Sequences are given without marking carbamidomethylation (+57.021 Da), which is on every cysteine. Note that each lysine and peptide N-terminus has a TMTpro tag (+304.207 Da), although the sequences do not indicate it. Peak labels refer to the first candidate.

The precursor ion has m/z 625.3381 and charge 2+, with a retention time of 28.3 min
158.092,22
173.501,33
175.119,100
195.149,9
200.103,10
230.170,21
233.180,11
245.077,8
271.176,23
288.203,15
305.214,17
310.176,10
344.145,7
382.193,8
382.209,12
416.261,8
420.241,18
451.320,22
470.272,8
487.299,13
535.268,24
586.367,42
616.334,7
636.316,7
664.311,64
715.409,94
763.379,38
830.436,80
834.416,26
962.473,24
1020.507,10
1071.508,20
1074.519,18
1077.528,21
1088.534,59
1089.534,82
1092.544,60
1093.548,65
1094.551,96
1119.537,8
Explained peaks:
175.12,y(1) +R
288.20,y(2) +L
416.26,y(3) +Q
487.30,y(4) +A
586.37,y(5) +V
715.41,y(6) +E
830.44,y(7) +D
420.24,b(1) +D
535.27,b(2) +D
664.31,b(3) +E
763.38,b(4) +V
834.42,b(5) +A
962.47,b(6) +Q
158.09,y(1)-NH3
271.18,y(2)-NH3
470.27,y(4)-NH3
636.32,a(3)
616.33,p-H2O++
200.10,int. AQ
245.08,int. DE
344.15,int. DEV
305.21,intact tag
Sequence: DDEVAQLR
Chance of being right: 99%
Molecular formula: C46[13C]7H89N13[15N]2O19 | Theoretical neutral mass: 1248.6635 Da | Explained intensity: 54% | Backbone bonds with an ion: 7 of 7 | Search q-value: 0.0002 | Source protein: L-lactate dehydrogenase B chain (Ldhb, P42123) | Measured neutral mass: 1248.662 Da | Residues whose order the peaks leave open: none

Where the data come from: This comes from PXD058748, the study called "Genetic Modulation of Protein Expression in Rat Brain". Material from Rattus norvegicus was analysed. Recorded for this sample: material: whole brain. Digestion was done with trypsin. Spectra were acquired by HCD fragmentation; the instrument was Orbitrap Fusion.